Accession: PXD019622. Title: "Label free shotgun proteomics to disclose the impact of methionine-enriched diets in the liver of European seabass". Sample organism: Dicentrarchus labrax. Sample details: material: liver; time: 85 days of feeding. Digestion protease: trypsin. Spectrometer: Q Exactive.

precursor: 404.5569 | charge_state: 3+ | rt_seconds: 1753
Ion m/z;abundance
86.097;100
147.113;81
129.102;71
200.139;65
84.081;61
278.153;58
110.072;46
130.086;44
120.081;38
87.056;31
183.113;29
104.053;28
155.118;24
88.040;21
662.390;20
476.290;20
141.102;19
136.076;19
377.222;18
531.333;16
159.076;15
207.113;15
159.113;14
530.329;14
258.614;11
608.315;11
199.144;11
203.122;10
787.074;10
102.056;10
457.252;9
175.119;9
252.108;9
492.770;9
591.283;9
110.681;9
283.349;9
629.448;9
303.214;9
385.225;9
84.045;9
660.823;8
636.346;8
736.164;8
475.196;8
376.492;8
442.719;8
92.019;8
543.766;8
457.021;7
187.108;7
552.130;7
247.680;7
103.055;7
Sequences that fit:
1) NLANHSVVVMK - 99%
Mods: none
Calculated monoisotopic mass: 1210.6492 Da
Matched intensity: 62%
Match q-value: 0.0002
From protein: Putative protein-lysine deacylase ABHD14B (abhd14b, A0A8C4DBP6)
Interpreted peaks: [(84.081, "K-NH3 immonium"), (86.097, "L/I immonium"), (87.056, "a1"), (104.053, "M immonium"), (110.072, "H immonium"), (129.102, "y1-H2O"), (130.086, "y1-NH3"), (147.113, "y1"), (159.113, "SV-CO internal"), (187.108, "SV internal"), (199.144, "VV internal"), (200.139, "a2"), (252.108, "NH internal"), (278.153, "y2"), (377.222, "y3"), (457.252, "y8++"), (476.290, "y4"), (492.770, "y9++"), (662.390, "y6")]